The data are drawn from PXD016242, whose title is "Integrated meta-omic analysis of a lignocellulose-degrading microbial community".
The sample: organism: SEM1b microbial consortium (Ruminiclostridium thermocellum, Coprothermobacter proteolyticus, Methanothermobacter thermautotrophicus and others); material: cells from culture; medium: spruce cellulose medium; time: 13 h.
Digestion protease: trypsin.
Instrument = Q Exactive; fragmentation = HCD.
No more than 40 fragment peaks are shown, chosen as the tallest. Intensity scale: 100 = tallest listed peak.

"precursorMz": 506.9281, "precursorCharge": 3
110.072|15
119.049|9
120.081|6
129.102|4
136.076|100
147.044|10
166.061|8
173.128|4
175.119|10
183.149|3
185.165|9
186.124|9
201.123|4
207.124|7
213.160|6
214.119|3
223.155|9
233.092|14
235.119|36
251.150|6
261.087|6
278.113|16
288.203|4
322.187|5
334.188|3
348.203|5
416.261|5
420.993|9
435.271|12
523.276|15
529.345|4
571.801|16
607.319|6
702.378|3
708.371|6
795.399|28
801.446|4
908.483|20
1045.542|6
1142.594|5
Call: YNVPHISTGDIFR - firm
Modified residues: none; Formula: C69H103N19O20; Matched intensity: 79%; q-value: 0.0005; Species: Acetivibrio thermocellus; Neutral mass: 1517.762 Da; Order not fixed by the main ion series: Y1-N2, G9-D10
Fragment annotation:
H immonium: 110.072
F immonium: 120.081
Y immonium: 136.076
internal IS-CO: 173.128
y_1: 175.119
internal NV-CO: 186.124
internal IS: 201.123
internal PH-CO: 207.124
internal NV: 214.119
internal HI-CO: 223.155
internal PH: 235.119
internal HI: 251.150
b_2-NH3: 261.087
b_2: 278.113
y_2: 322.187
internal VPH: 334.188
internal PHI: 348.203
y_3: 435.271
y_9(2+): 523.276
y_10(2+): 571.801
y_5: 607.319
y_6: 708.371
y_7: 795.399
y_8: 908.483
y_9: 1045.542
y_10: 1142.594